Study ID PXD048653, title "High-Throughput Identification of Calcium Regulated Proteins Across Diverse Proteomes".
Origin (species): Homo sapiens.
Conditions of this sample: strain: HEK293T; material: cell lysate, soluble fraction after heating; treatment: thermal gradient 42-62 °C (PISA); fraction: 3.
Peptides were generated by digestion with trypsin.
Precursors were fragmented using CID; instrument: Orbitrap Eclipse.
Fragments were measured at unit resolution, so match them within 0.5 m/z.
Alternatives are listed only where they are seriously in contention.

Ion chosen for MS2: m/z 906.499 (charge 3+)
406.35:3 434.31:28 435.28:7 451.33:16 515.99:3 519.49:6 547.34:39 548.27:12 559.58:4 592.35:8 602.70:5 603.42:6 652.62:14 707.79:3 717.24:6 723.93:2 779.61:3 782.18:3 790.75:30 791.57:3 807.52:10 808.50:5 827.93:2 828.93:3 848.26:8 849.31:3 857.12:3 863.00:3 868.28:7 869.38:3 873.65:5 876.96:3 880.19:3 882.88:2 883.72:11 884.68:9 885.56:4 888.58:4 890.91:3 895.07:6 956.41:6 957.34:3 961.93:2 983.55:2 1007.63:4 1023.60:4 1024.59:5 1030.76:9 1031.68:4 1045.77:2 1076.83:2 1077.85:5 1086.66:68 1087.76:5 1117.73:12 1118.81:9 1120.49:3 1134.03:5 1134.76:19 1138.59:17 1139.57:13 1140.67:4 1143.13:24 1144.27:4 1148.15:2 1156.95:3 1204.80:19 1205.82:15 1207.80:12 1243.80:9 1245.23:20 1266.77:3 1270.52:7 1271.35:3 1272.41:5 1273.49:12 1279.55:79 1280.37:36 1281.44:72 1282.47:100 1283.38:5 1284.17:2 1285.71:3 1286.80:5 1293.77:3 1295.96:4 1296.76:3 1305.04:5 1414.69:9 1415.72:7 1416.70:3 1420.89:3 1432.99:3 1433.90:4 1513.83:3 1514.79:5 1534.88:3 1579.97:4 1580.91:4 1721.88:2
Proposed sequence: (tmtpro)-EIPYSEDFEVSSFK(tmtpro)K(tmtpro), very high, 99%
Modifications: a TMTpro tag on the N-terminus, a TMTpro tag on K14 and a TMTpro tag on K15
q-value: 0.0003
Protein match: Centrosome-associated protein 350 (CEP350, Q5VT06)
Protein positions: 2372-2386
Neutral mass: 2716.475 Da
Peak labels:
y1: 451.33
y2: 883.72
y3: 1030.76
y4: 1117.73
y5: 1204.80
y6^2+: 652.62
y7: 1432.99
y8: 1579.97
y8^2+: 790.75
b1: 434.31
b2: 547.34
b4: 807.52
b6: 1023.60
b7: 1138.59
b8: 1285.71
b9: 1414.69
b10: 1513.83
y6-17: 1286.80
a1: 406.35
b1 iso1: 435.28
b2 iso1: 548.27
b4 iso1: 808.50
y3 iso1: 1031.68
y4 iso1: 1118.81
b7 iso1: 1139.57
y5 iso1: 1205.82
b9 iso1: 1415.72
y8 iso1: 1580.91